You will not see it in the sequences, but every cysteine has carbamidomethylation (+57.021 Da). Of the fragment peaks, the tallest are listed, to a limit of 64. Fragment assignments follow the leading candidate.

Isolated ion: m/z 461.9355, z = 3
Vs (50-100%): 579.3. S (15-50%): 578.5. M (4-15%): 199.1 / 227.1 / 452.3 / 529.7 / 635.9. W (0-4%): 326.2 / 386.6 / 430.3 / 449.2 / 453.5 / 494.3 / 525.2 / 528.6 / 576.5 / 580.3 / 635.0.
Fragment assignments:
  529.7 y9(2+)
  579.3 y10(2+)
  635.9 y11(2+)
  227.1 b2
Putative peptide: ILVANR[Label:13C(6)]GEIACR[Label:13C(6)], probability 90%
Elemental formula: C45[13C]12H102N20O17S; Monoisotopic mass: 1382.7855 Da; Precursor mass error: -0.6 ppm; Bonds covered: 3 of 11; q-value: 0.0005; Source protein: Propionyl-CoA carboxylase alpha chain, mitochondrial (PCCA, P05165); Protein's organism: Homo sapiens

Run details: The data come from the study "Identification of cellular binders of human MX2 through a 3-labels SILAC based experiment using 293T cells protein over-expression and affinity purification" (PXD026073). The sample originates from Homo sapiens. Recorded for this sample: strain: 293T; material: cell lysate; extract: streptavidin affinity purification. The digesting enzyme was trypsin. The instrument was LTQ Orbitrap Velos. Fragment m/z values are accurate only to about 0.5.